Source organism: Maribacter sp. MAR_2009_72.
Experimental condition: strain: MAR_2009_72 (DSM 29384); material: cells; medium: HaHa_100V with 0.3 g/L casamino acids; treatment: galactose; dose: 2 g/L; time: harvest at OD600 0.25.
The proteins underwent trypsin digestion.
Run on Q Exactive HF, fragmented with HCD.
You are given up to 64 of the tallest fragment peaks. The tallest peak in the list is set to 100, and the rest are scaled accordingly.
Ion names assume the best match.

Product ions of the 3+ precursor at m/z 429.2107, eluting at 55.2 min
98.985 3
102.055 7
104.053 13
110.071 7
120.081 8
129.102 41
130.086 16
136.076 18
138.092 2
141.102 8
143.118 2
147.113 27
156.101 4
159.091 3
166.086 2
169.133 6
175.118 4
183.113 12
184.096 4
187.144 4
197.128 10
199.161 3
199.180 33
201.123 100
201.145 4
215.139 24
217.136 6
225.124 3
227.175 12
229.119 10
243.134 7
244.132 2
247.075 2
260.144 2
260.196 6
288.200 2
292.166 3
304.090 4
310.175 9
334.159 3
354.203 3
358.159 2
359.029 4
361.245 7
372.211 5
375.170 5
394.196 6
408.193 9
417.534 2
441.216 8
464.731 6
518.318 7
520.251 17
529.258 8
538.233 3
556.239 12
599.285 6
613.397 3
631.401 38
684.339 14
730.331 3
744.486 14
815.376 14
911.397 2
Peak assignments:
  147.113 y1
  310.175 y2
  441.216 y3
  556.239 y4
  684.339 y5
  815.376 y6
  408.193 y6^2
  464.731 y7^2
  529.258 y8^2
  229.119 b2
  358.159 b3
  129.102 y1-18
  130.086 y1-17
  292.166 y2-18
  538.233 y4-18
  334.159 y5-17^2
  520.251 y8-18^2
  201.123 a2
  215.139 internal LE-28
  225.124 internal LE-18
  243.134 internal LE
  247.075 internal DM
  260.144 internal MK
  375.170 internal MKD
  102.055 immonium E
  104.053 immonium M
  136.076 immonium Y
Assignment: DLELMKDMYK (99%)
Modifications: none | Theoretical neutral mass: 1284.6094 Da | Explained intensity: 61% | Stretches of unproven order: D1-L2